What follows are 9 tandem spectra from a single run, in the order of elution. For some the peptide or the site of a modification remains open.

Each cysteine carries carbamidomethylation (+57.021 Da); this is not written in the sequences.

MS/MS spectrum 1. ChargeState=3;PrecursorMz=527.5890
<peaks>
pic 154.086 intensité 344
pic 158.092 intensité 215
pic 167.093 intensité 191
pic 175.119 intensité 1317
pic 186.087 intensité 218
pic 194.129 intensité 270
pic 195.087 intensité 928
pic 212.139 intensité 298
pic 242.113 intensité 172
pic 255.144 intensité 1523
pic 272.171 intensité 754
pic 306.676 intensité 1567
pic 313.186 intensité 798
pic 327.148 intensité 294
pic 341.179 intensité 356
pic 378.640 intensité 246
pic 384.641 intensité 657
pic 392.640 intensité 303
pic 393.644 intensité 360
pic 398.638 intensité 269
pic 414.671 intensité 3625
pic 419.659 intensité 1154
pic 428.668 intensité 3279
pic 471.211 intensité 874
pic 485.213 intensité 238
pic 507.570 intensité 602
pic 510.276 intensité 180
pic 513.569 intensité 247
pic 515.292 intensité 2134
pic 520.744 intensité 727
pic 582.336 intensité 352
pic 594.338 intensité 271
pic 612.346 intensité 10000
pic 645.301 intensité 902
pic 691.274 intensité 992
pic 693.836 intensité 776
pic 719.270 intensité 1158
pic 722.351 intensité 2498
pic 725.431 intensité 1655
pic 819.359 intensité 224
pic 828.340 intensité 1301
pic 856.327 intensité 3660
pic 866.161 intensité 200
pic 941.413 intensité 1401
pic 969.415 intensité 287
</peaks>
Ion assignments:
  175.119 y1
  272.171 y2
  515.292 y5
  612.346 y6
  306.676 y6(2+)
  725.431 y7
  693.836 y13(2+)
  722.351 y14(2+)
  195.087 b2
  719.270 b7
  856.327 b8
  428.668 b8(2+)
  969.415 b9
  485.213 b9(2+)
  158.092 y1-NH3
  255.144 y2-NH3
  594.338 y6-H2O
  419.659 b8-H2O(2+)
  167.093 a2
  691.274 a7
  941.413 a9
  242.113 int. PSG
  341.179 int. PSGV
Candidate: HGGEQTSHIPSGVPR plus a sodium ion in place of a proton (+21.982 Da), site not determined - very likely, 90%

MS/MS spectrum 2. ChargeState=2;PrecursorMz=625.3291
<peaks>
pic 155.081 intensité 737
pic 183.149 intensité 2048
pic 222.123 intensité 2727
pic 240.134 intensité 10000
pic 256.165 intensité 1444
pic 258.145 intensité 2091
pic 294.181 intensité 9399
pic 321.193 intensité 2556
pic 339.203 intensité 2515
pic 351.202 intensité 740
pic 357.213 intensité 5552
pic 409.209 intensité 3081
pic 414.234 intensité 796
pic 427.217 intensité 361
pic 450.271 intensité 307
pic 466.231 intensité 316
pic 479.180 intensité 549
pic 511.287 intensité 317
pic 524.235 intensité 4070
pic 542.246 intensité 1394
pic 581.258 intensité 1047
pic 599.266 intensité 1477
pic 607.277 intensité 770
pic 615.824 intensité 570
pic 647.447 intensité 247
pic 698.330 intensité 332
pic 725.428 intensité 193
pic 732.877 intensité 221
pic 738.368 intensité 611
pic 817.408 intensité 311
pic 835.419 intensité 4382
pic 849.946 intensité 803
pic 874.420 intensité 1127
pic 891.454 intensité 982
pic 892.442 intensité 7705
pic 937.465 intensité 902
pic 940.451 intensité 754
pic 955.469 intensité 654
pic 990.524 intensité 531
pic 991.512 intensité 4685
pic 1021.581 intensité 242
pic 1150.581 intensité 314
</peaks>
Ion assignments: -
Candidate: none found

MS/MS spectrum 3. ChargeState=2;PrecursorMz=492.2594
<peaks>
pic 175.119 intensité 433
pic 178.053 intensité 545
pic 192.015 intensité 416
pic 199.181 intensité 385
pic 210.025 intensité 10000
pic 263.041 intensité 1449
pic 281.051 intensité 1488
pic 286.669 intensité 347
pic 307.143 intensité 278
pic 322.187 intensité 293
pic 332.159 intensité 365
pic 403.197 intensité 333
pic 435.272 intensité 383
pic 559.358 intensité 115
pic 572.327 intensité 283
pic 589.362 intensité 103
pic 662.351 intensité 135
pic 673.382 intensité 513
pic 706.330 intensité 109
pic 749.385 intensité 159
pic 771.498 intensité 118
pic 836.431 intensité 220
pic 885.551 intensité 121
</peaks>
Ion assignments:
  175.119 y1
  322.187 y2
  435.272 y3
  572.327 y4
  286.669 y4(2+)
  673.382 y5
  836.431 y6
Candidate: FYTHLFR - very likely, 90%
Precursor error: +1.8 ppm
Explained intensity: 13%
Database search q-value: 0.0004
Peptide ends: one end was not made by the enzyme

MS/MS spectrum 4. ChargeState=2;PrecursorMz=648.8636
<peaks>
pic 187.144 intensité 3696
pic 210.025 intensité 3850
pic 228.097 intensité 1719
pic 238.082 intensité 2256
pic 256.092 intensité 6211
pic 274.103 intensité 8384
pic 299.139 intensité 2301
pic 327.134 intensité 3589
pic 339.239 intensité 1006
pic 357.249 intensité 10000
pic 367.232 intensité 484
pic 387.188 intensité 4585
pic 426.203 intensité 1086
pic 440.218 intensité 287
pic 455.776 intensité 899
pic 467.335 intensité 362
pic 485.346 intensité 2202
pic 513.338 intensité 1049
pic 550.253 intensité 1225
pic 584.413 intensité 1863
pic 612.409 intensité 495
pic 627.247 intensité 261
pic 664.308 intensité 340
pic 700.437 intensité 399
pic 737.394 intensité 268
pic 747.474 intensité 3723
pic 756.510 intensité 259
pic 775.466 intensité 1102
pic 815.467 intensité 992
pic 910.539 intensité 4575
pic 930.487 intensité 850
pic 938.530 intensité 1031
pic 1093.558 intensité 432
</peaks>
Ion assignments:
  357.249 y3
  485.346 y4
  584.413 y5
  747.474 y6
  910.539 y7
  455.776 y7(2+)
  274.103 b3
  387.188 b4
  550.253 b5
  339.239 y3-H2O
  467.335 y4-H2O
  256.092 b3-H2O
  299.139 int. YY-CO
  327.134 int. YY
  426.203 int. YYV
  440.218 int. LYY
Candidate: (+27.99)-TSGLYYVKPLK - very likely, 90%
Precursor error: +0.1 ppm
Explained intensity: 73%
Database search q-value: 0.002

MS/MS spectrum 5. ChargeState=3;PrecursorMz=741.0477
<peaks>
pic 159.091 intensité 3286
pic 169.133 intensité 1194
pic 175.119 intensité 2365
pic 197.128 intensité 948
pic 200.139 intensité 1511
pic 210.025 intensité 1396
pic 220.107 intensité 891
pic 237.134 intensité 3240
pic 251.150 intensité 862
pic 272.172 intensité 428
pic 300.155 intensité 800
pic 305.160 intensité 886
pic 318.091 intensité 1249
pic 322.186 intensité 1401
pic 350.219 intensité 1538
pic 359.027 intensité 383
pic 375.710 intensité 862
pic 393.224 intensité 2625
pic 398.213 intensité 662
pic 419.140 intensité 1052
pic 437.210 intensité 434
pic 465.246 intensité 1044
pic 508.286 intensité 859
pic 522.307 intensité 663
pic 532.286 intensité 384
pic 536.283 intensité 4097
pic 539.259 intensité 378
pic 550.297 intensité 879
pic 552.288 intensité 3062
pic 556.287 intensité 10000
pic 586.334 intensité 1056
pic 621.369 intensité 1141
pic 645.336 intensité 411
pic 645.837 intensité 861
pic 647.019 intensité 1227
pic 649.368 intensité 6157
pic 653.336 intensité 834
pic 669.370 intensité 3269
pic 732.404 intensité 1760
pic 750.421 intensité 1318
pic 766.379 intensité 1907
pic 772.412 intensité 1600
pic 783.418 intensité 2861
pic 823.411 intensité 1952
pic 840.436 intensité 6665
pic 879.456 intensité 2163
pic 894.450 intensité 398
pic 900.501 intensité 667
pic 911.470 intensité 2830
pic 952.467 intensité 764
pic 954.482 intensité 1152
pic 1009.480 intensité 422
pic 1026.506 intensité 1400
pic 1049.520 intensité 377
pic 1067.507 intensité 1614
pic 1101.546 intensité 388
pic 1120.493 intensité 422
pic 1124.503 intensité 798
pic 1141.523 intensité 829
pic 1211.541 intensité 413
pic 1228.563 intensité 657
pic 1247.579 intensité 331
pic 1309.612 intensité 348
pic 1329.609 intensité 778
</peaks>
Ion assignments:
  398.213 y3
  552.288 y5
  653.336 y6
  954.482 y9
  1101.546 y10
  322.186 b3
  522.307 b5
  766.379 b7
  879.456 b8
  911.470 b18(2+)
  1009.480 y19-NH3(2+)
Candidate: LAHTVDELPAAFGMLTPGHNK with an M+2 precursor - very likely, 90%
Explained intensity: 16%
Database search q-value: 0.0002

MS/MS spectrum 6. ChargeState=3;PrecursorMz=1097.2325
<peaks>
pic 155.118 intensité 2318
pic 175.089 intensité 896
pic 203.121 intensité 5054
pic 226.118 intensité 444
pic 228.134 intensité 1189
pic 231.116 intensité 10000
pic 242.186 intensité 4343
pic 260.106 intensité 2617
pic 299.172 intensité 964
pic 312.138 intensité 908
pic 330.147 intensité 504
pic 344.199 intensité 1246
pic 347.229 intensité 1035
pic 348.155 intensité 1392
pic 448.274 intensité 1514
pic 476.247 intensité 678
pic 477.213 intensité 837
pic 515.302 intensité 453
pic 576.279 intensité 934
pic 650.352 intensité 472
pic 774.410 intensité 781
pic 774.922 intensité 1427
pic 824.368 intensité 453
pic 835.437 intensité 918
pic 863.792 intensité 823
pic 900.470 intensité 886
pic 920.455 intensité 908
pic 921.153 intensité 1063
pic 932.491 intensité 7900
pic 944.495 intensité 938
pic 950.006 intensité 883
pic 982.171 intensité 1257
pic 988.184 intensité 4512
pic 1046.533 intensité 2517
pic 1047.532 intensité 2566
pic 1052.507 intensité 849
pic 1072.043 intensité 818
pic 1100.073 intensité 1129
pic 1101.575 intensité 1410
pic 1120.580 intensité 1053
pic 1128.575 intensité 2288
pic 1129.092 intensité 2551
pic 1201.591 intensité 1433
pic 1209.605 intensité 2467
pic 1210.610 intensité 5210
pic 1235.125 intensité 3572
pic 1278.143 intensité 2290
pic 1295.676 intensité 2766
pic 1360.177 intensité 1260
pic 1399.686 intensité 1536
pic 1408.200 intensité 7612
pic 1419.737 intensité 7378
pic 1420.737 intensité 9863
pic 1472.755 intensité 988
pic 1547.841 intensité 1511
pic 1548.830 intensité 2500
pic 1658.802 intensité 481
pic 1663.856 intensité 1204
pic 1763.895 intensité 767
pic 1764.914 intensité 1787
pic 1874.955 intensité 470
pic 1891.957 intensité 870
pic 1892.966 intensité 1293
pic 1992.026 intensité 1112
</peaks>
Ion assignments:
  1235.125 y21(2+)
  1360.177 y23(2+)
  1472.755 y25(2+)
  982.171 y25(3+)
  231.116 b2
  344.199 b3
  1047.532 b9
  1295.676 b11
  1120.580 b19(2+)
  1399.686 y24-H2O(2+)
  228.134 b4-NH3(2+)
  203.121 a2
  312.138 int. PMT-H2O
  330.147 int. PMT
  348.155 int. PYS
Candidate: VMIKPYSPMTFVQTDKPIYNP(+15.99)GQTVNFR with an M+2 precursor - long shot, 20% / VMIKPYSPM(+15.99)TFVQTDKPIYNPGQTVNFR with an M+2 precursor - long shot, 10% / VMIKPYSPMTFVQTDKP(+15.99)IYNPGQTVNFR with an M+2 precursor - long shot, 5%

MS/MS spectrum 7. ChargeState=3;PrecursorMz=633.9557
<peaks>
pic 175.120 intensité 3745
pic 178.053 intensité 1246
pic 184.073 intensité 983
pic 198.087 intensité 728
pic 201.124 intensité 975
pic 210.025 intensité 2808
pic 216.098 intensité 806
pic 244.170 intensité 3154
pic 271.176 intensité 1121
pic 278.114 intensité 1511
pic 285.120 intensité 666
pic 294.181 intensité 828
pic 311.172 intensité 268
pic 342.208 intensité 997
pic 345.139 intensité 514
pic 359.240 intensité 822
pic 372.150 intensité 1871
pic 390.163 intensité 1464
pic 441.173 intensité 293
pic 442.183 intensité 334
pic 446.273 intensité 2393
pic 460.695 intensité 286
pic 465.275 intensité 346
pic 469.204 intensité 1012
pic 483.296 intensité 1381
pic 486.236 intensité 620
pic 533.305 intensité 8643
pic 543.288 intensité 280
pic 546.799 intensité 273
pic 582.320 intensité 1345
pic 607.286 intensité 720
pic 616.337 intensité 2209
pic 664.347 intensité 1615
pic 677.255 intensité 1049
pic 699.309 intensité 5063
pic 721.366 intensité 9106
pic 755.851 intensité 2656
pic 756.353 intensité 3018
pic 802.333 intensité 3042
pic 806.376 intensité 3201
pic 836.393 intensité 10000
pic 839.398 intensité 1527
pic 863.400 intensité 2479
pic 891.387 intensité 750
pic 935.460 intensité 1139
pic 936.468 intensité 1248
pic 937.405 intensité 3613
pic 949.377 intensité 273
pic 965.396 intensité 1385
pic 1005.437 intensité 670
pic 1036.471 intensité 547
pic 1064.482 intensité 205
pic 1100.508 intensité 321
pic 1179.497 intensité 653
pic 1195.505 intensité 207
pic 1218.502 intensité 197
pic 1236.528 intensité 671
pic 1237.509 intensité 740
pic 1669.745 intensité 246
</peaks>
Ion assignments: -
Candidate: none found

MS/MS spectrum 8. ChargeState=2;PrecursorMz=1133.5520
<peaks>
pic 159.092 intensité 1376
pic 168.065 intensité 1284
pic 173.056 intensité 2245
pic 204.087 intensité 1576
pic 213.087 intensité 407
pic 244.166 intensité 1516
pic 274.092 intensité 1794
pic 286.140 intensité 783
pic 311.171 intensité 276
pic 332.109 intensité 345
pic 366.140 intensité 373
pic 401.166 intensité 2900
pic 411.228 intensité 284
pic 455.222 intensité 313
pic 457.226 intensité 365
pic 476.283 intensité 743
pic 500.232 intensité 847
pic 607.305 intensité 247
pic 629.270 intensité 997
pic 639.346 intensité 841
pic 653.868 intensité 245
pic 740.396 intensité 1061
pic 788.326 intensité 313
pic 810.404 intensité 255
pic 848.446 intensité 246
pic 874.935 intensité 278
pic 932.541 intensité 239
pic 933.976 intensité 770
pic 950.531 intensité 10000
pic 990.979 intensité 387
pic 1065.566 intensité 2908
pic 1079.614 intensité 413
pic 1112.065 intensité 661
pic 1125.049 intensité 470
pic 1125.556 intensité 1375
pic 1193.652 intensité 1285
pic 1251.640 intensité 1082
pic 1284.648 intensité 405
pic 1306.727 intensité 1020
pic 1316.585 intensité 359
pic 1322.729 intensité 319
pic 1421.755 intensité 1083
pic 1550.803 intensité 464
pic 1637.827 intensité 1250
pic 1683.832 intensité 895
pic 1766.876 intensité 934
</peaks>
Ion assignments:
  476.283 y4
  639.346 y5
  740.396 y6
  950.531 y8
  1065.566 y9
  1193.652 y10
  1306.727 y11
  653.868 y11(2+)
  1421.755 y12
  1550.803 y13
  1637.827 y14
  1766.876 y15
  990.979 y17(2+)
  173.056 b1
  286.140 b2
  401.166 b3
  500.232 b4
  629.270 b5
  1316.585 b11
  810.404 y14-H2O(2+)
  874.935 y15-H2O(2+)
  1125.049 precursor-NH3(2+)
  213.087 int. DP
  332.109 int. SED
  457.226 int. IDVE
Candidate: (+43.01)-EIDVESEDLKDPLTYSITR - very likely, 90%
Precursor error: -5.2 ppm
Explained intensity: 67%
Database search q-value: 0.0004

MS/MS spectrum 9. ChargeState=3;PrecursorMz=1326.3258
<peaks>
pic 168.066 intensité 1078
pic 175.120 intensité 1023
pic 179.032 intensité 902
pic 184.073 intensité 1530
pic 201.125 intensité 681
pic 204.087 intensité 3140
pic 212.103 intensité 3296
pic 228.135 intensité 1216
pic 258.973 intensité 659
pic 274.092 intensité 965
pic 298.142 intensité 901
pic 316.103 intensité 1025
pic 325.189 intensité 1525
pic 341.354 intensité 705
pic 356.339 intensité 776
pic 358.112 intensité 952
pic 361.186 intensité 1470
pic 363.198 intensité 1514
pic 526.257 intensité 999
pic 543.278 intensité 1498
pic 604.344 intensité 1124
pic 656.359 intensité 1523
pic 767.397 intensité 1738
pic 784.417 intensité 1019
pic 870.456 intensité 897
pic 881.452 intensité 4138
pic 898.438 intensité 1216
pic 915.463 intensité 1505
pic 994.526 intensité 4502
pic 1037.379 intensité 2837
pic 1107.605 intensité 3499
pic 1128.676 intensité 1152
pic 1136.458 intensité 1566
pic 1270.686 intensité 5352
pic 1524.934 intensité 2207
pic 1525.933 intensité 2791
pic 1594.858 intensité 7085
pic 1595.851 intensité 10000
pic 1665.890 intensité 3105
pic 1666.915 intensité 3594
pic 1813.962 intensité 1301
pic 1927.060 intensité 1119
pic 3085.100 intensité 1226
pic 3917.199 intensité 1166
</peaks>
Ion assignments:
  175.120 y1
  363.198 y3
  604.344 y5
  767.397 y6
  881.452 y7
  994.526 y8
  1107.605 y9
  1270.686 y10
  1594.858 y13
  1665.890 y14
  228.135 b2
  543.278 b5
  656.359 b6
  784.417 b7
  915.463 b8
  526.257 b5-NH3
  898.438 b8-NH3
  201.125 int. SL
  212.103 int. PN
  325.189 int. PNI
  1595.851 y13 iso1
Candidate: NLDSLLQMPYGCGEQNMVLFAPNIYILNYLQSTR with an M+1 precursor - likely, 80%

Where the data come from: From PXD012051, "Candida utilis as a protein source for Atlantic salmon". The sample comes from Salmo salar. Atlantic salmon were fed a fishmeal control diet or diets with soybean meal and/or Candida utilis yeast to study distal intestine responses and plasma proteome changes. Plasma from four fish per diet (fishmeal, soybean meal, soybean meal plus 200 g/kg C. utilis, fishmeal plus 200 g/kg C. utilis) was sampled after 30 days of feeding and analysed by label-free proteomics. Experimental condition: material: blood plasma. The digesting enzyme was trypsin. Which instrument? Q Exactive.